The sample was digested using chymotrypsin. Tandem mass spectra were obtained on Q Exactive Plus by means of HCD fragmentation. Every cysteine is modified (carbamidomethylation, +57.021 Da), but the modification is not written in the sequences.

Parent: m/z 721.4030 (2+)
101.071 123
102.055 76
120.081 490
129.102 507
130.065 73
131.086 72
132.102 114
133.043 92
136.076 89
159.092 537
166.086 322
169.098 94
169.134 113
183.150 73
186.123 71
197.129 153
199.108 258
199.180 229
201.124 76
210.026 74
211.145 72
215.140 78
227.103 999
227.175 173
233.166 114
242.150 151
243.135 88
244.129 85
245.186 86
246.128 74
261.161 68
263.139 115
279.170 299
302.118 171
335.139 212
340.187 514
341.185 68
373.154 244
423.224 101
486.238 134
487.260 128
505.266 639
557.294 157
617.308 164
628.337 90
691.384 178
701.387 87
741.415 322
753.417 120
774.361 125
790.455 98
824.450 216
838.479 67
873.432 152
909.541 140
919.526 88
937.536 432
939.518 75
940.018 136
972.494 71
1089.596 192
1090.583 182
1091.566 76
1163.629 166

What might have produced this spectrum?
IAKEEGLPVPELF (confidence 99%)

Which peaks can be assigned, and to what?
102.055  immonium E
120.081  immonium F
166.086  y1
261.161  y2-H2O
279.170  y2
340.187  int. PEL
423.224  int. PVPE
487.260  y4-H2O
505.266  y4
701.387  y6
741.415  b7
909.541  a9
919.526  b9-H2O
937.536  b9
1163.629  b11

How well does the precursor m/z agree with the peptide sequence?
Against the calculated m/z of 721.4005, the error is +3.5 ppm.

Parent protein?
Peroxisomal carnitine O-octanoyltransferase (CROT, Q9UKG9), residues 513 to 525.

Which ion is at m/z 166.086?
The annotation at m/z 166.086 is y1, which stands for the last residue (F), charge 1+.

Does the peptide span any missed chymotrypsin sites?
Yes, 1; the enzyme did not cut after L12.